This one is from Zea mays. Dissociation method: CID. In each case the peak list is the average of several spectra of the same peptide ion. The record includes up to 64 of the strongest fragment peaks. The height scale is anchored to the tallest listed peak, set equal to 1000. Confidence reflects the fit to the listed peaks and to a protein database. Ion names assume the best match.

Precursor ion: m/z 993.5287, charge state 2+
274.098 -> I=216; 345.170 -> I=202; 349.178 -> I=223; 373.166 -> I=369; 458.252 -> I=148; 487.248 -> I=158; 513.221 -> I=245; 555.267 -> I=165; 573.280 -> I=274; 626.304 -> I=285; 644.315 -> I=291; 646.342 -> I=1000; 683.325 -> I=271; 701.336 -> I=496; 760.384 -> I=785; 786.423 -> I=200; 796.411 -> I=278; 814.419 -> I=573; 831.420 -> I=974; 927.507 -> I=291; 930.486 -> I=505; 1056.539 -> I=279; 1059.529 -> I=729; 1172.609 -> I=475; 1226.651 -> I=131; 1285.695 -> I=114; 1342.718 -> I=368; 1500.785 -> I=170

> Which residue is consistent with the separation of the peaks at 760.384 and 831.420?
A difference of 71.036 is observed; it matches alanine (A), residue mass 71.037.

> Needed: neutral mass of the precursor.
It comes to 1985.043 Da, via (m/z − 1.00728) × 2.

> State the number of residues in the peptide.
The peptide has 20 residues.

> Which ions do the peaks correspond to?
  274.098 b3
  345.170 a4
  349.178 y3
  373.166 b4
  555.267 b6-H2O
  573.280 b6
  626.304 b7-H2O
  644.315 b7
  646.342 y6
  683.325 b8-H2O
  701.336 b8
  760.384 y7
  786.423 a9
  796.411 b9-H2O
  814.419 b9
  831.420 y8
  927.507 b10
  930.486 y9
  1056.539 b11
  1059.529 y10
  1172.609 y11
  1226.651 b13
  1285.695 y12
  1342.718 y13
  1500.785 y15

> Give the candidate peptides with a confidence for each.
SADVLSAGLLEVANPSLSSR, 99%

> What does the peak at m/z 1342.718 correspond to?
Peak at m/z 1342.718, assigned y13: the last 13 residues (GLLEVANPSLSSR), charge 1+.

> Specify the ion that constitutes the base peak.
Peak m/z 646.342 -> y6: the last 6 residues (PSLSSR), charge 1+.

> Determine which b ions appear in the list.
b3, b4, b6, b7, b8, b9, b10, b11 and b13.